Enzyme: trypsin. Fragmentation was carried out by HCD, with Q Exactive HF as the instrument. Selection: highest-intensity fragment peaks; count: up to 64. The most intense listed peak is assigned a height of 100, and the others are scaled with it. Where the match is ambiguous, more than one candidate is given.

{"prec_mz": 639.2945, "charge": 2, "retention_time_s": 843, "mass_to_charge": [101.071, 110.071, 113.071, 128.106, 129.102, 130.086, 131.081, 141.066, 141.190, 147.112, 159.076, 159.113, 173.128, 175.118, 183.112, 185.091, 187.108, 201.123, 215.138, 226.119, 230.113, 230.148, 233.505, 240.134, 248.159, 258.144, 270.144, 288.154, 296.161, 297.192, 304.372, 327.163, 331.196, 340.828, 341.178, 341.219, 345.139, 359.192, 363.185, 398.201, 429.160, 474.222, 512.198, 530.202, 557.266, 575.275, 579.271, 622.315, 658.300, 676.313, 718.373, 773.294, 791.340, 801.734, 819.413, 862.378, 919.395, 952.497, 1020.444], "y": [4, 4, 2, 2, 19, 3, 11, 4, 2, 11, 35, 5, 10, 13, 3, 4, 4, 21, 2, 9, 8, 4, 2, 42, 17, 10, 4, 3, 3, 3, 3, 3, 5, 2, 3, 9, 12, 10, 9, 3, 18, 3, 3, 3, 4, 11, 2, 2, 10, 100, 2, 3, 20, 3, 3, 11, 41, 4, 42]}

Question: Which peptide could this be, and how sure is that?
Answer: ASVTGADPSEDTK
Estimated confidence: 99%

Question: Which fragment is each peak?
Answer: 676.313 y6 | 1020.444 y10 | 240.134 b3-H2O | 919.395 y9 | 159.076 b2 | 201.123 int. VT | 791.340 y7 | 129.102 y1-H2O | 429.160 int. DPSE | 248.159 y2 | 345.139 int. TGAD | 147.112 y1 | 131.081 a2 | 862.378 y8 | 658.300 y6-H2O | 258.144 b3 | 173.128 int. VT-CO | 359.192 b4 | 363.185 y3 | 230.113 int. TGA | 159.113 int. SV-CO | 331.196 a4 | 187.108 int. SV | 270.144 int. SVT-H2O | 230.148 a3 | 141.066 b2-H2O | 185.091 int. PS | 183.112 int. VT-H2O | 130.086 y1-NH3 | 474.222 y4-H2O | 288.154 int. SVT | 341.178 b4-H2O | 398.201 b5-H2O

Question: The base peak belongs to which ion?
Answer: The peak at m/z 676.313 is assigned to y6, which represents the last 6 residues (PSEDTK), charge 1+.